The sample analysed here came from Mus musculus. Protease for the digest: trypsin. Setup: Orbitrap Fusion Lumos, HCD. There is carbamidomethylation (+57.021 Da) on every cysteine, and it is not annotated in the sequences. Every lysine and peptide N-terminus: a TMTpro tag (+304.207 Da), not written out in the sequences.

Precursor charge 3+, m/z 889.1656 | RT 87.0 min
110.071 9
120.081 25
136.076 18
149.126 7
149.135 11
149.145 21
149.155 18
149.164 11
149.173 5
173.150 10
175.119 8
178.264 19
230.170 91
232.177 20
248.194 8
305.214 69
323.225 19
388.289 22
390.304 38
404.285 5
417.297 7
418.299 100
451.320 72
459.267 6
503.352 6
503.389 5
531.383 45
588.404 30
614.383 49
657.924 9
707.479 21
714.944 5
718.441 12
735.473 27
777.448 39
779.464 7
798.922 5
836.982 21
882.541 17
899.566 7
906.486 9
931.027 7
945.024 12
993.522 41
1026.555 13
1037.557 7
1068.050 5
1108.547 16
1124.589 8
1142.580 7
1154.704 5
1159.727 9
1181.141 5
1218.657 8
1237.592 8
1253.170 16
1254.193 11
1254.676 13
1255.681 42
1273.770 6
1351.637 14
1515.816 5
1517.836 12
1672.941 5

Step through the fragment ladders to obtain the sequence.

From precursor m/z 889.1656 and charge 3+, the neutral mass comes to 2664.475 Da.

y series, reading in from the C-terminus, initial value water plus a proton (19.018):
y1 451.320: +432.302 = K(+304.21)
y2 614.383: +163.063 = Y
y3 777.448: +163.065 = Y
y4 906.486: +129.038 = E
y5 993.522: +87.036 = S
y6 1108.547: +115.025 = D
y7 1237.592: +129.045 = E
y8 1351.637: +114.045 = N
What is left from the last y ion to MH+: 1313.85 = an unassigned stretch

b ladder as read from the N-terminus, with a proton (1.007) as the base:
b1 418.299: +417.292 = L/I with the terminal +304.21
b2 531.383: +113.084 = L/I
b3 588.404: +57.021 = G
b4 735.473: +147.069 = F
b5 882.541: +147.068 = F

The complement of y 1351.637 lies 432.31 from b 882.541: K(+304.21)

So the match is LLGFFKNEDSEYYK, and its mass works out to 2664.462 Da. The ladders do not distinguish L from I.

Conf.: confident, 99%
Labelled peaks:
120.081 imm. F
136.076 imm. Y
305.214 tag ion
390.304 a1
418.299 b1
451.320 y1
503.389 a2
531.383 b2
588.404 b3
614.383 y2
657.924 b6++
707.479 a4
714.944 b7++
735.473 b4
777.448 y3
779.464 b8++
836.982 b9++
882.541 b5
906.486 y4
945.024 b11++
993.522 y5
1026.555 b12++
1068.050 y12++
1108.547 y6
1124.589 y13++
1237.592 y7
1351.637 y8